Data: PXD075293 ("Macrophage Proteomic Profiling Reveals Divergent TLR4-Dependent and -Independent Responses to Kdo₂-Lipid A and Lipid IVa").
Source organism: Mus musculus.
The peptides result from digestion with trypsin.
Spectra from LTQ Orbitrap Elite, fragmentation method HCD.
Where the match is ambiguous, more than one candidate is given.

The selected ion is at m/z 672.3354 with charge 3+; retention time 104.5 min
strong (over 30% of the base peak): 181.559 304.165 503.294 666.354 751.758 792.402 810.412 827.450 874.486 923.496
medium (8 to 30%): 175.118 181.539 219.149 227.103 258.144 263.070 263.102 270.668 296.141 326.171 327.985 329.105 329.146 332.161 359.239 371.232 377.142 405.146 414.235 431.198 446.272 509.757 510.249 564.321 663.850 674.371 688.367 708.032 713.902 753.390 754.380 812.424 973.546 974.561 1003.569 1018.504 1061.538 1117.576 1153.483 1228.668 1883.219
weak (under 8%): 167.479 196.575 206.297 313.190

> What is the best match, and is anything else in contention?
FDGGVVIAADM(ox)LGSYGSLAR
Est. probability: 99%

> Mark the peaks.
y1+ 175.118
internal-LGS 258.144
b2+ 263.102
internal-DGGV 329.146
y3+ 359.239
b4+ 377.142
internal-AADM(ox) 405.146
y4+ 446.272
y5+ 503.294
y6+ 666.354
b7+ 688.367
y7+ 753.390
y8-H2O+ 792.402
y8+ 810.412
b9-H2O+ 812.424
y9+ 923.496